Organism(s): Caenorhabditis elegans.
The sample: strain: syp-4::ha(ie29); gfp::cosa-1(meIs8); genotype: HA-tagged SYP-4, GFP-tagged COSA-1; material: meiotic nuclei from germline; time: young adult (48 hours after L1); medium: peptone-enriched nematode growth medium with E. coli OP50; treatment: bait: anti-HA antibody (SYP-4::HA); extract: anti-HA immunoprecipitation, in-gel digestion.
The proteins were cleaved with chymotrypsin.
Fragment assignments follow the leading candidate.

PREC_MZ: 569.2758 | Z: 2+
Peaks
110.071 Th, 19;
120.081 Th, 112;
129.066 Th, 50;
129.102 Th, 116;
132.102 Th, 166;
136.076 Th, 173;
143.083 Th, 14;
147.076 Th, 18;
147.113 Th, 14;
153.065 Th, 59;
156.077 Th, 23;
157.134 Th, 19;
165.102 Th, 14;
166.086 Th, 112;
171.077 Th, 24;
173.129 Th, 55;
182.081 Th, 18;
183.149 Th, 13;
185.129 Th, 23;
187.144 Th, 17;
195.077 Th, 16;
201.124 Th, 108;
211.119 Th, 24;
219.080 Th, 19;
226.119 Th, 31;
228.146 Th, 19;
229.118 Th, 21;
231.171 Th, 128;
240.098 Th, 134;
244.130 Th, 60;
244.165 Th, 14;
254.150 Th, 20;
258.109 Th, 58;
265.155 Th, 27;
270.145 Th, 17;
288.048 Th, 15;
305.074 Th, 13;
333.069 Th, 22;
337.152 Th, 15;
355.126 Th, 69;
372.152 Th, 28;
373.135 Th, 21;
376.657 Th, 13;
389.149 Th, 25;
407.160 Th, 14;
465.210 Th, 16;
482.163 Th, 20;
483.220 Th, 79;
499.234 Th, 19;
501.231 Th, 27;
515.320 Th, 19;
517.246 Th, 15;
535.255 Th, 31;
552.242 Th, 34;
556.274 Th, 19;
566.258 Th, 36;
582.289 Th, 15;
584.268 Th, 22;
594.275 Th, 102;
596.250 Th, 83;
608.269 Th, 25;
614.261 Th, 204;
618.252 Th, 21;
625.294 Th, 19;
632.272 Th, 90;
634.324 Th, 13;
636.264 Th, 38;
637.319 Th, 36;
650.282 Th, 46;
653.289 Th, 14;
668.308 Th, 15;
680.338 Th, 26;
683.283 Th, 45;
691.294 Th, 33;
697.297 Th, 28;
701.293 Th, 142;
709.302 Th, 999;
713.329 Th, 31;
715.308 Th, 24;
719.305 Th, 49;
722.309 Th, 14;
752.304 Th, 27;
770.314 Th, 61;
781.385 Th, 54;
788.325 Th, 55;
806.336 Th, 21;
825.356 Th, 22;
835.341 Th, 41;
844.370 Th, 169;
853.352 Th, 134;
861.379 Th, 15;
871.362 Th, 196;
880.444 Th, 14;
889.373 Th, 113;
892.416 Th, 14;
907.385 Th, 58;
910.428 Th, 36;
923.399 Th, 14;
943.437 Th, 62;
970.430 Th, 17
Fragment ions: b5-18 at 614.261 | y1 at 132.102 | b6-18 at 701.293 | b2-18 at 240.098 | y2 at 231.171 | b8-18 at 889.373 | b5 at 632.272 | b4-18 at 483.220 | b3-18 at 355.126 | b2 at 258.109 | b8 at 907.385 | b7-18 at 788.325 | b6 at 719.305 | y6 at 637.319 | b4 at 501.231 | b3 at 373.135 | b7 at 806.336 | y8 at 880.444 | MSST internal at 407.160
Potential peptides:
1. EQDKMSSTVL - 99%
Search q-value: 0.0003; Protein: Vitellogenin-6 (vit-6, P18948); Location: 240-249; Taxon: Caenorhabditis elegans; Order not shown by the fragments: E1-Q2